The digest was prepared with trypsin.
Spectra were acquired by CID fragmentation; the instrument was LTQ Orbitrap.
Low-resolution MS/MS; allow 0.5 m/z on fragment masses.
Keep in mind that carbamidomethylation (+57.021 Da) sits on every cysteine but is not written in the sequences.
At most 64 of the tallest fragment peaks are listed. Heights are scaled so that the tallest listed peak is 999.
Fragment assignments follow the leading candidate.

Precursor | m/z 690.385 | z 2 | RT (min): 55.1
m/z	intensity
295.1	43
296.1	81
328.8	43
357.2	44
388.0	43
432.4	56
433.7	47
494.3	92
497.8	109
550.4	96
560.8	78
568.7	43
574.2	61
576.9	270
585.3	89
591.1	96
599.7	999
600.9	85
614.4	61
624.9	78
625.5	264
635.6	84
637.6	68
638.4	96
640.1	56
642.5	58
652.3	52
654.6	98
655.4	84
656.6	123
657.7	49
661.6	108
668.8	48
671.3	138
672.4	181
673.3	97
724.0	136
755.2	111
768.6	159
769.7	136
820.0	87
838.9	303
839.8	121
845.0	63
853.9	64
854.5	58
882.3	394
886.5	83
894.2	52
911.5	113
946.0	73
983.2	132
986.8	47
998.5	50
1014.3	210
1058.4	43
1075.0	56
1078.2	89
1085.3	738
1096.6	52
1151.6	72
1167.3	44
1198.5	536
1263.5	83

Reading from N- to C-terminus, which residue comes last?
Tyrosine (Y)

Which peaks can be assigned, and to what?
{"y2 +LY": 295.1, "y6": 724.0, "y8 +SA": 882.3, "y9 +T": 983.2, "y11 +AL": 1167.3, "b6": 585.3, "b8 +AV": 755.2, "b10 +MQ": 1014.3, "b11 +A": 1085.3, "b12 +L": 1198.5, "y12-NH3": 1263.5}

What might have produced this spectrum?
VLALTSAVMQALY (prob. 0.99)

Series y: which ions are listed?
y2, y6, y8, y9 and y11.

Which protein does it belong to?
Fe(3+)-citrate-binding protein YfmC (yfmC_2, A0A136WB60, Anaerotignum neopropionicum), residues 73 to 85.

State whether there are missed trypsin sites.
No.